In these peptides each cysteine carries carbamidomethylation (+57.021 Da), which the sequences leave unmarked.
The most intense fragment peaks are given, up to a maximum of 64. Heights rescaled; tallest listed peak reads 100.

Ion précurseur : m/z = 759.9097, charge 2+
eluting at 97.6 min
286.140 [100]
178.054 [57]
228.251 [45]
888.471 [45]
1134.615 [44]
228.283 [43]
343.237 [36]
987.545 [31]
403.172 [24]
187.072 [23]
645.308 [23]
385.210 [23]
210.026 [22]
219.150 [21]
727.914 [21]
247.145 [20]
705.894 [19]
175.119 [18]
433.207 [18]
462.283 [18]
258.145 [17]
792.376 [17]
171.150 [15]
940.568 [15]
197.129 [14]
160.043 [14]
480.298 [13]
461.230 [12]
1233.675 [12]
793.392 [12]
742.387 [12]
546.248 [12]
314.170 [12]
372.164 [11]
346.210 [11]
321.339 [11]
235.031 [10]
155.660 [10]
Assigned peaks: 286.140 -> b3; 888.471 -> y7; 1134.615 -> y9; 343.237 -> y3; 987.545 -> y8; 187.072 -> b2; 385.210 -> b4; 462.283 -> y4-H2O; 258.145 -> a3; 480.298 -> y4; 1233.675 -> y10; 546.248 -> int(FNFH); 314.170 -> int(DVV)
Matches:
* ADVVFVFNFHPVK - 99%
Mods: none
Molecular formula: C75H107N17O17
Theoretical neutral mass: 1517.8031 Da
Explained intensity: 44%
Bond coverage: 7 of 12
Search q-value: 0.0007
Precursor neutral mass: 1517.805 Da

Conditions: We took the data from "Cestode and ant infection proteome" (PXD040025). Sample source (organism): Temnothorax nylanderi. The proteins underwent trypsin digestion. For these measurements the instrument was Q Exactive HF and fragmentation was done by HCD.